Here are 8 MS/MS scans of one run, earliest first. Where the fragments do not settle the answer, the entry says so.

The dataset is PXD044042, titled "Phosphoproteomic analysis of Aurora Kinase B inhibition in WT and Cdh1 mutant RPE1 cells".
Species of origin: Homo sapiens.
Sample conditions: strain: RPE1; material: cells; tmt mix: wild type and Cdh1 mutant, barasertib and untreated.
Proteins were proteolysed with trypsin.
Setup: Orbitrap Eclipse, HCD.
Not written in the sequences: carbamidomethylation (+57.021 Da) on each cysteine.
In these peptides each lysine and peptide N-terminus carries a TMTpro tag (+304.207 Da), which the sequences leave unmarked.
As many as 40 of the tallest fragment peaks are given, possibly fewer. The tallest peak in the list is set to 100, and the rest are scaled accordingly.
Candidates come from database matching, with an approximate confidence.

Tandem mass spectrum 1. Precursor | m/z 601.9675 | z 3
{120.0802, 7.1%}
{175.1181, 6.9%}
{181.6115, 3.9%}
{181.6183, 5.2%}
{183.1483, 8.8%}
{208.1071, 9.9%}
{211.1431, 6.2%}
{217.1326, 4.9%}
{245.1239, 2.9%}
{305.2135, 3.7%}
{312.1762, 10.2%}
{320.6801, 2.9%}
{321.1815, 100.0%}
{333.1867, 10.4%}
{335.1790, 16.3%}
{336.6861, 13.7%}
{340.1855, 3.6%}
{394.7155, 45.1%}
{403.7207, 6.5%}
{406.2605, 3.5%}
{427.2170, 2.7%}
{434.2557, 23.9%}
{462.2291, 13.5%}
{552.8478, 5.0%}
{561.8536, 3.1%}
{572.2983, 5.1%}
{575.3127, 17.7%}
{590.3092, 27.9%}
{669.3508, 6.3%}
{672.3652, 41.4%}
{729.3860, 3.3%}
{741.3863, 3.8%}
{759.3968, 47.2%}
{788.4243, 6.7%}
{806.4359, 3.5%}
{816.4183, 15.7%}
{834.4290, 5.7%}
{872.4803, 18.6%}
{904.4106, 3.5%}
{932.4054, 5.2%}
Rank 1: ESS[Phospho]PFLSPLEASR (likely, 80%); ES[Phospho]SPFLSPLEASR (long shot, 20%)
The peaks do not settle the modification site.
Annotated peaks (best match):
- 120.0802: imm F
- 175.1181: y1
- 183.1483: int. PL-CO
- 211.1431: int. PL
- 245.1239: y2-NH3
- 305.2135: tag ion
- 333.1867: y3
- 336.6861: y6++
- 340.1855: int. PLE
- 406.2605: a1
- 427.2170: int. SPLE
- 434.2557: b1
- 462.2291: y4
- 575.3127: y5
- 590.3092: b3-H3PO4
- 672.3652: y6
- 741.3863: y7-H2O
- 759.3968: y7
- 834.4290: b5-H3PO4
- 872.4803: y8
- 904.4106: a5
- 932.4054: b5

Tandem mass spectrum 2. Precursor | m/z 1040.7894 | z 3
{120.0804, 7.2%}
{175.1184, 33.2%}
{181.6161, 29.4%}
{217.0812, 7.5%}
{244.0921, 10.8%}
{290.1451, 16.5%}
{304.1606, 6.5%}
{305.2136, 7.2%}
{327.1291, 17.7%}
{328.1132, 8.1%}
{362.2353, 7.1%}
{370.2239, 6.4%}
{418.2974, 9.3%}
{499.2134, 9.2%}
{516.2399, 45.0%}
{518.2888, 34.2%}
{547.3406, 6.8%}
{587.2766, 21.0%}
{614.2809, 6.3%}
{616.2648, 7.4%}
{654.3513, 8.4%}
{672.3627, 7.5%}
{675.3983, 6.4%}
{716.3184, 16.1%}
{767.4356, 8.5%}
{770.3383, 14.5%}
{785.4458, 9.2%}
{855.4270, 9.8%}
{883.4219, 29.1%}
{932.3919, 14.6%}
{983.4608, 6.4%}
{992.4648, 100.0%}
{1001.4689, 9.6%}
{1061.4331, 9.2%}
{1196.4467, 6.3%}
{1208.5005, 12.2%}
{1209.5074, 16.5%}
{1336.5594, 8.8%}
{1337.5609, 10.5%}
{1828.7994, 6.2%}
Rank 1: GSS[Phospho]PGIQDTLEAEDGAFETDEAPEDR (likely, 80%); GS[Phospho]SPGIQDTLEAEDGAFETDEAPEDR (long shot, 20%)
The peaks do not settle the modification site.
Annotated peaks (best match):
- 120.0804: imm F
- 175.1184: y1
- 217.0812: int. DT
- 244.0921: int. QD
- 290.1451: y2
- 305.2136: tag ion
- 362.2353: b1
- 499.2134: y4-NH3
- 516.2399: y4
- 518.2888: b3-H3PO4
- 587.2766: y5
- 616.2648: b3
- 672.3627: b5-H3PO4
- 716.3184: y6
- 770.3383: b5
- 785.4458: b6-H3PO4
- 855.4270: a6
- 883.4219: b6
- 932.3919: y8
- 1061.4331: y9
- 1208.5005: y10
- 1209.5074: y10 13C
- 1336.5594: y12
- 1337.5609: y12 13C

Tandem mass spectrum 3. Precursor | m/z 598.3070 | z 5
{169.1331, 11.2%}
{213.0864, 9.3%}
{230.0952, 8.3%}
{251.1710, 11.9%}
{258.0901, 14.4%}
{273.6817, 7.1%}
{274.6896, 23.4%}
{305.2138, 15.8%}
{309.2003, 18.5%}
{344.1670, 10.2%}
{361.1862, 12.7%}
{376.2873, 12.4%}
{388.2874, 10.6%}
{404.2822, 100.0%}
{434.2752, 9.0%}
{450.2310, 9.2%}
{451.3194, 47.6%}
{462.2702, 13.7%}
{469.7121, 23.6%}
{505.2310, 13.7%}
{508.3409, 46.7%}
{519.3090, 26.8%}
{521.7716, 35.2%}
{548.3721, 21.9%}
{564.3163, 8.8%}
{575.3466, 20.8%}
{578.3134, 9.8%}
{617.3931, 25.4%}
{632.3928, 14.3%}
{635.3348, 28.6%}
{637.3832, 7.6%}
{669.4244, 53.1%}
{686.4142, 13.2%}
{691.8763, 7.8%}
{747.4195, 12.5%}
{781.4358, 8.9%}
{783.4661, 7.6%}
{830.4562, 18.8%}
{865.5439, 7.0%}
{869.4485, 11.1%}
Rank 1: VPPAPVPCPPPS[Phospho]PGPSAVPSS[Phospho]PK (likely, 65%); VPPAPVPCPPPSPGPS[Phospho]AVPSS[Phospho]PK (long shot, 20%)
The peaks do not settle the modification site.
Annotated peaks (best match):
- 230.0952: int. PC-CO
- 258.0901: int. PC
- 274.6896: y2++
- 305.2138: tag ion
- 309.2003: y3-H3PO4++
- 376.2873: a1
- 404.2822: b1
- 450.2310: y5++
- 451.3194: y1
- 462.2702: int. PPAPV
- 548.3721: y2
- 617.3931: y3-H3PO4
- 669.4244: b4
- 865.5439: b6

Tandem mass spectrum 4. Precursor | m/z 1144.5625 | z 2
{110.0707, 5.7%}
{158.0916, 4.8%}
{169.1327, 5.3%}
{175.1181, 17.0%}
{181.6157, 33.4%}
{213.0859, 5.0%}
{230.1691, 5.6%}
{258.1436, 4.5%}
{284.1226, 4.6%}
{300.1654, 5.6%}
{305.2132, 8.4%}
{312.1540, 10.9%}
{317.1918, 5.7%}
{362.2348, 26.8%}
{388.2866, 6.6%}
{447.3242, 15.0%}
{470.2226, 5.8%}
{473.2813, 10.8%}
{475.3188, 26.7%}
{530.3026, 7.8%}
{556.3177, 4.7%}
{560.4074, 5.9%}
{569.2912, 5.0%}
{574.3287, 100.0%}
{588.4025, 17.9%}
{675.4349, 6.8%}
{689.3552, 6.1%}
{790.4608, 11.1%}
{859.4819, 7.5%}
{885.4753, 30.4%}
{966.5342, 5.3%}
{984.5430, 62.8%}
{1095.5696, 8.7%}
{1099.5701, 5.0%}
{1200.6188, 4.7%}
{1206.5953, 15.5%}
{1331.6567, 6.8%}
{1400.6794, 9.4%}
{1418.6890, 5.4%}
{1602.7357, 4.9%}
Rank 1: GLLSDS[Phospho]MTDVPVDTGVAAR (near certain, 98%)
Monoisotopic mass: 2287.1092 Da | Mass error: +0.6 ppm | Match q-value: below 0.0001
Annotated peaks:
- 158.0916: y1-NH3
- 175.1181: y1
- 258.1436: int. TGV
- 300.1654: y3-NH3
- 305.2132: tag ion
- 312.1540: int. DVP
- 317.1918: y3
- 362.2348: b1
- 447.3242: a2
- 470.2226: int. PVDTG
- 473.2813: y5
- 475.3188: b2
- 556.3177: y6-H2O
- 560.4074: a3
- 569.2912: int. PVDTGV
- 574.3287: y6
- 588.4025: b3
- 675.4349: b4
- 689.3552: y7
- 790.4608: b5
- 859.4819: b6-H3PO4
- 885.4753: y9
- 966.5342: y10-H2O
- 984.5430: y10
- 1095.5696: prec-H3PO4++
- 1099.5701: y11
- 1200.6188: y12
- 1206.5953: b9-H3PO4
- 1331.6567: y13
- 1400.6794: y14-H3PO4
- 1602.7357: y16-H3PO4

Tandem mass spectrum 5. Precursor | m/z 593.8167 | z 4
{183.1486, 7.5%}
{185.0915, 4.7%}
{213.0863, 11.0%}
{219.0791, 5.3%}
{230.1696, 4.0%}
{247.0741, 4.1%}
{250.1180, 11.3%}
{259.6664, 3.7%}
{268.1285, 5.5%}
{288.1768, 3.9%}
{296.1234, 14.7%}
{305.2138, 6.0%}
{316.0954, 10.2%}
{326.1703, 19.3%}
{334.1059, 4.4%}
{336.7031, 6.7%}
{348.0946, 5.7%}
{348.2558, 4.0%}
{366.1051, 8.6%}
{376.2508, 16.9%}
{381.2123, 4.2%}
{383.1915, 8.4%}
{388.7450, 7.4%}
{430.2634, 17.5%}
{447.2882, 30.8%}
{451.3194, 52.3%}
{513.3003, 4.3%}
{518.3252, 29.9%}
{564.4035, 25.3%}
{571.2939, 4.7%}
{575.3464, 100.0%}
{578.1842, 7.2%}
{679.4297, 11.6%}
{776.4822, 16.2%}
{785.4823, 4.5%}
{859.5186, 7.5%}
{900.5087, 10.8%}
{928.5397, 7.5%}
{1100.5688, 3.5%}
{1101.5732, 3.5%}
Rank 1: AAAGPLDMSLPST[Phospho]PDIK (near certain, 98%)
Monoisotopic mass: 2371.2355 Da | Mass error: +0.9 ppm
Annotated peaks:
- 185.0915: int. PS
- 213.0863: int. PD
- 219.0791: int. MS
- 247.0741: int. DM
- 305.2138: tag ion
- 316.0954: int. DMS-H2O
- 326.1703: int. PLD
- 334.1059: int. DMS
- 348.0946: int. PST[Phospho]-H2O
- 348.2558: a1
- 366.1051: int. PST[Phospho]
- 376.2508: b1
- 383.1915: int. GPLD
- 388.7450: y4++
- 430.2634: y5-H3PO4++
- 447.2882: b2
- 451.3194: y1
- 518.3252: b3
- 564.4035: y2
- 571.2939: y7++
- 575.3464: b4
- 578.1842: int. PST[Phospho]PD
- 679.4297: y3
- 776.4822: y4
- 785.4823: b6
- 859.5186: y5-H3PO4
- 900.5087: b7
- 1100.5688: b9-H2O
- 1101.5732: b9-H2O 13C

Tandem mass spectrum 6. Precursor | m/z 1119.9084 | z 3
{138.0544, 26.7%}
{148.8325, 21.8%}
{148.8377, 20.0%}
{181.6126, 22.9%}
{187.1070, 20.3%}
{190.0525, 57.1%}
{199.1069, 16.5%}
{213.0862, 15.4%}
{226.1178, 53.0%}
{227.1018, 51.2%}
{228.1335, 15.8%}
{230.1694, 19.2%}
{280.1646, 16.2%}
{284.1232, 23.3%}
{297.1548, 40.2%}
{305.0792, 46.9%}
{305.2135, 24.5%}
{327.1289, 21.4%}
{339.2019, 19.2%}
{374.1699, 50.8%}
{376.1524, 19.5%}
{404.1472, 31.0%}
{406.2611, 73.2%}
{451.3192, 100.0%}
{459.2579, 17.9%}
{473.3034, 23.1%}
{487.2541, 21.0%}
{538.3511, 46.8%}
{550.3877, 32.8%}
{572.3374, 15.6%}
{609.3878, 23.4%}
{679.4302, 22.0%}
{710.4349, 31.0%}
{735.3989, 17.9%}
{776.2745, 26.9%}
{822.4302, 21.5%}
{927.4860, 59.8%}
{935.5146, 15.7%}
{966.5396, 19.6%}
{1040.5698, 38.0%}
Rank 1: TPS[Phospho]YSISSTLNPQAPEFILGCTASK (toss-up, 55%); TPSYS[Phospho]ISSTLNPQAPEFILGCTASK (long shot, 25%)
The peaks do not settle the modification site.
Annotated peaks (best match):
- 297.1548: int. PQA
- 305.2135: tag ion
- 374.1699: int. PEF
- 406.2611: b1
- 451.3192: y1
- 487.2541: int. PEFI
- 538.3511: y2
- 572.3374: b3-H3PO4
- 609.3878: y3
- 710.4349: y4
- 735.3989: b4-H3PO4
- 822.4302: b5-H3PO4
- 927.4860: y6
- 935.5146: b6-H3PO4
- 1040.5698: y7

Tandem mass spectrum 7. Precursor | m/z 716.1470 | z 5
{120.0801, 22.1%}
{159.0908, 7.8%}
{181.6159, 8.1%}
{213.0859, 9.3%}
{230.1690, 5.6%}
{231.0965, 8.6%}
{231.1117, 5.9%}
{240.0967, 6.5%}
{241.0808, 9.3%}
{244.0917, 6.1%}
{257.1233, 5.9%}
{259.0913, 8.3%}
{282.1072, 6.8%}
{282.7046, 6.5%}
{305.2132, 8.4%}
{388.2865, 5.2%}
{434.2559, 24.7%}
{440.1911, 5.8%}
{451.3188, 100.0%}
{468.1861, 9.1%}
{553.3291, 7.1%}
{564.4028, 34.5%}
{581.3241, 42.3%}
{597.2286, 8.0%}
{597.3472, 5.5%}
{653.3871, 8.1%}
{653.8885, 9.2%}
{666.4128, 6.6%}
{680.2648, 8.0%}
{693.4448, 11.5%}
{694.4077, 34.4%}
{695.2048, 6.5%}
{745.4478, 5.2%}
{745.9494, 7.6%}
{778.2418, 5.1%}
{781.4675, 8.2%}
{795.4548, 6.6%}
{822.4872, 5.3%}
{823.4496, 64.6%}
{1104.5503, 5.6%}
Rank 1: EFLEPDS[Phospho]WETLDQQQFFTEEELK (toss-up, 60%); EFLEPDSWETLDQQQFFT[Phospho]EEELK (long shot, 20%); EFLEPDSWET[Phospho]LDQQQFFTEEELK (long shot, 10%)
The peaks do not settle the modification site.
Annotated peaks (best match):
- 120.0801: imm F
- 159.0908: imm W
- 213.0859: int. PD
- 231.0965: int. ET
- 241.0808: int. EE-H2O
- 244.0917: int. DQ
- 257.1233: int. QQ
- 259.0913: int. EE
- 282.7046: y2++
- 305.2132: tag ion
- 434.2559: b1
- 451.3188: y1
- 553.3291: a2
- 564.4028: y2
- 581.3241: b2
- 666.4128: a3
- 693.4448: y3
- 694.4077: b3
- 695.2048: int. PDS[Phospho]WE
- 795.4548: a4
- 822.4872: y4
- 823.4496: b4
- 1104.5503: b7-H3PO4

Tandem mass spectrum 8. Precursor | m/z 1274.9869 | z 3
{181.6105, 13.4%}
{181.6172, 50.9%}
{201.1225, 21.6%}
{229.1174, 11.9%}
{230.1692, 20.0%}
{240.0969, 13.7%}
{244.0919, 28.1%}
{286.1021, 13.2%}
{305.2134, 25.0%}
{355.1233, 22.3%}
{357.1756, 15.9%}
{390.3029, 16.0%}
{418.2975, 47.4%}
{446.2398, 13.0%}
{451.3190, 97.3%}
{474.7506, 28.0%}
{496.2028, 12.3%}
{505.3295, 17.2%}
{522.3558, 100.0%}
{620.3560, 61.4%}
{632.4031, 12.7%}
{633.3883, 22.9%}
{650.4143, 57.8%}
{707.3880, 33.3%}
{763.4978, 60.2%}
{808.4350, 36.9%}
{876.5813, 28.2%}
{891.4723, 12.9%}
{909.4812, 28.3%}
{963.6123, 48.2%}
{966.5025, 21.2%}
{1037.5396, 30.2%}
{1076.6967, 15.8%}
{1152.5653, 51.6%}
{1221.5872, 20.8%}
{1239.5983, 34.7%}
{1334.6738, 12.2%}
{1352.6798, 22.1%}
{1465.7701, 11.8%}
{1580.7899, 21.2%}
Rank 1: LSDSTTGADSLLDIS[Phospho]SEADQQDLLSLLQAK (toss-up, 50%); LSDSTTGADSLLDISS[Phospho]EADQQDLLSLLQAK (toss-up, 45%)
The peaks do not settle the modification site.
Annotated peaks (best match):
- 201.1225: int. SL
- 229.1174: int. LD
- 244.0919: int. DQ
- 305.2134: tag ion
- 357.1756: int. QDL
- 390.3029: a1
- 418.2975: b1
- 451.3190: y1
- 505.3295: b2
- 522.3558: y2
- 620.3560: b3
- 632.4031: y3-H2O
- 633.3883: y3-NH3
- 650.4143: y3
- 707.3880: b4
- 763.4978: y4
- 808.4350: b5
- 876.5813: y5
- 891.4723: b6-H2O
- 909.4812: b6
- 963.6123: y6
- 966.5025: b7
- 1037.5396: b8
- 1076.6967: y7
- 1152.5653: b9
- 1221.5872: b10-H2O
- 1239.5983: b10
- 1334.6738: b11-H2O
- 1352.6798: b11
- 1465.7701: b12
- 1580.7899: b13